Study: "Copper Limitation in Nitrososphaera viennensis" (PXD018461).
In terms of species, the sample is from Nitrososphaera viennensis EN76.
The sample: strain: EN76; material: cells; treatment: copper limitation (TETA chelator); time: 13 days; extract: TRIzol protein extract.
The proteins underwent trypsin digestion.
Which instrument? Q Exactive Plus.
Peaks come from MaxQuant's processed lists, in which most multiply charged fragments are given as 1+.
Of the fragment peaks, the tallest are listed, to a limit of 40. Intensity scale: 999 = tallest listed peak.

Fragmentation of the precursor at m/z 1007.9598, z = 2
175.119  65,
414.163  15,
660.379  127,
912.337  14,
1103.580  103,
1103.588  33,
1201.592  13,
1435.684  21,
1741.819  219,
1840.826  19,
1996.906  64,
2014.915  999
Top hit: SADGTMSFDNTLDSRIER
Assignment confidence: tentative, 60%
Other candidates: none
What each peak is:
175.119 → y1
660.379 → y5
1103.580 → y9
1741.819 → y15
912.337 → b9
1435.684 → y12-17
414.163 → b5-18
2014.915 → p